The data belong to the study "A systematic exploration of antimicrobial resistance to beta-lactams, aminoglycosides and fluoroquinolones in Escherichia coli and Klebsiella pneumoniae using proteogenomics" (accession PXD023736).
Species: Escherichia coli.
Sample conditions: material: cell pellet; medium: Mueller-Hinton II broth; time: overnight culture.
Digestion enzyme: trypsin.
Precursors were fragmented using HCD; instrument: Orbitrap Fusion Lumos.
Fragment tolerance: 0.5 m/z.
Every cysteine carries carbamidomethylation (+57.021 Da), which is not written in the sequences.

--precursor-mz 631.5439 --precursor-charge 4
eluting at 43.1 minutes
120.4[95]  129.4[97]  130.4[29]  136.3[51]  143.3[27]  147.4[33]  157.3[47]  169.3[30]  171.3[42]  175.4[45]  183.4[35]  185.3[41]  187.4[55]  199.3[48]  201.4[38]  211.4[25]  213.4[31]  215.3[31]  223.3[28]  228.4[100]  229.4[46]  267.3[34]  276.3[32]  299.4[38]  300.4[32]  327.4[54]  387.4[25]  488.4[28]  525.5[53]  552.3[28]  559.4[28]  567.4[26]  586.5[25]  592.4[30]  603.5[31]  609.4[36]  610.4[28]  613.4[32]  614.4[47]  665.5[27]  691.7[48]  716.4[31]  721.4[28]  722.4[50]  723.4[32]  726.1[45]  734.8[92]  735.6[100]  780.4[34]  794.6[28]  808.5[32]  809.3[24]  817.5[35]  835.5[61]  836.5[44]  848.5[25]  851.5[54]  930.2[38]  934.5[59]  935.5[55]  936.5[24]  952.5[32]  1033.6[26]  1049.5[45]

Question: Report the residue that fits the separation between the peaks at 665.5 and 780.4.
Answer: Subtraction gives 114.9, which matches the residue mass of aspartate (D) (115.0).

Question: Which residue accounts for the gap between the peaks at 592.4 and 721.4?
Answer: Gap 129.0: glutamate (E), residue mass 129.0.

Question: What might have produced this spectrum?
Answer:
  SYRGQETLDRFDFQDLM[Oxidation]EEK, probability 99%

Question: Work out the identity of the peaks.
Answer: 734.8 -> b12++; 851.5 -> y13++; 930.2 -> b15++; 780.4 -> y6; 147.4 -> y1; 808.5 -> b13++; 276.3 -> y2; 592.4 -> b5; 721.4 -> b6; 552.3 -> y4; 665.5 -> y5; 1033.6 -> b9-NH3

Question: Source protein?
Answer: Probable ATP-dependent transporter SufC (sufC, P77499), residues 108 to 127.